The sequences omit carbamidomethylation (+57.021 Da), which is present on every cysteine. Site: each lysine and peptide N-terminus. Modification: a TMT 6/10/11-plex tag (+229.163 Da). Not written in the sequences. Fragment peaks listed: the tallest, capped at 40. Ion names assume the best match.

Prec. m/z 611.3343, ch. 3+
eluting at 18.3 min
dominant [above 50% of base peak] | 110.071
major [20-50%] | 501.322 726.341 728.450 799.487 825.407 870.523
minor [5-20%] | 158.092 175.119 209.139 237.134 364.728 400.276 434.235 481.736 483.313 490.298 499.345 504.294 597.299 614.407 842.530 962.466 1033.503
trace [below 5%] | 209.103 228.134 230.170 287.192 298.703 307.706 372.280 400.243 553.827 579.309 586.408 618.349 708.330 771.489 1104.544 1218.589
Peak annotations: 175.119 y1; 434.235 y4; 597.299 y5; 726.341 y6; 825.407 y7; 962.466 y8; 481.736 y8^2; 1033.503 y9; 1104.544 y10; 1218.589 y11; 287.192 b1; 400.276 b2; 501.322 b3; 614.407 b4; 728.450 b5; 799.487 b6; 870.523 b7; 504.294 b8^2; 553.827 b9^2; 618.349 b10^2; 158.092 y1-NH3; 708.330 y6-H2O; 483.313 b3-H2O; 372.280 a2; 586.408 a4; 771.489 a6; 842.530 a7; 209.103 internal AH; 209.139 internal HV-CO; 228.134 internal IN; 237.134 internal HV; 110.071 Imm-H; 230.170 tag ion
Candidate: GITINAAHVEYSTAR
Estimated probability: 0.99
Competing matches: none found
Monoisotopic mass: 1830.9791 Da
Error: +1.1 ppm
Protein: Elongation factor Tu, mitochondrial (TUFM, P84172)
Position in protein: 95-109
Taxon: Gallus gallus
Stretches of unproven order: S12-A14

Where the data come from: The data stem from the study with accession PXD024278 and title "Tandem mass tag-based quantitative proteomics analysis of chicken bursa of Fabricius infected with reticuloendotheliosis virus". Material from Gallus gallus was analysed. Conditions of this sample: strain: specific-pathogen-free chicken; material: bursa of Fabricius; fraction: 5. Digested with trypsin. Acquisition: HCD on Q Exactive Plus.